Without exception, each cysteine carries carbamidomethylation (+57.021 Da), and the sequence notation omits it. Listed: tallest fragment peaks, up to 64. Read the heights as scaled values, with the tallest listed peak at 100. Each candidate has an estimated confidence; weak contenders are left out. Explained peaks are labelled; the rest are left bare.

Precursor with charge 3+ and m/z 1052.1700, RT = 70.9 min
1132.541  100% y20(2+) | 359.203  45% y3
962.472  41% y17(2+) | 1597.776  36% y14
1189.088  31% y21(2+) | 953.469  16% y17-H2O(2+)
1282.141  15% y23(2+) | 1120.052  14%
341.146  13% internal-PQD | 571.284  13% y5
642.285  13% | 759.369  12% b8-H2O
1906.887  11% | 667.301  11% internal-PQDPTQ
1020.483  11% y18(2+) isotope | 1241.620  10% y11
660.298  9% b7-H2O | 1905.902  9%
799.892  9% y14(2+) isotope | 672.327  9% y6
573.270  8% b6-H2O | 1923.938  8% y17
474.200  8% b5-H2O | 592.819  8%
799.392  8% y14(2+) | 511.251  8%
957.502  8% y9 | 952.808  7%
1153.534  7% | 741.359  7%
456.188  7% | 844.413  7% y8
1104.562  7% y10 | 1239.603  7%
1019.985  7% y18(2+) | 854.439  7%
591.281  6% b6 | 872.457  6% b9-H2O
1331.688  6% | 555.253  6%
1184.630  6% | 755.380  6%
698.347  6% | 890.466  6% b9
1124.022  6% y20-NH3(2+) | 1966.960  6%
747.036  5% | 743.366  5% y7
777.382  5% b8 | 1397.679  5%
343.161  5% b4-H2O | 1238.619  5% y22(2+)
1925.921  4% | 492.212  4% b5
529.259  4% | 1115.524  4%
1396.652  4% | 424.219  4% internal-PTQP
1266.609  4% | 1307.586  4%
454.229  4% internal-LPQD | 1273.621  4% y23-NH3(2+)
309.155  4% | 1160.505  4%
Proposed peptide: TTASMVSVLPQDPTQPCVHFLTATPDPSR via the M+1 peak
Posterior probability: 0.90
Chemical formula: C136H217N37O45S2
Calculated monoisotopic mass: 3152.5271 Da
Explained intensity: 73%
Taxon: Homo sapiens
Observed mass: 3153.488 Da (M+1 peak)
Residues the ladder does not order: T1-M5, P10-Q11, P13-Q15, P16-V18, P25-D26, P27-R29

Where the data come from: The sample originates from Homo sapiens. Recorded for this sample: material: exosomes (extracellular vesicles) from AML blasts; clinical group: acute myeloid leukemia; method: LC-MS/MS, Q Exactive. Protease for the digest: trypsin. The data were collected using HCD fragmentation.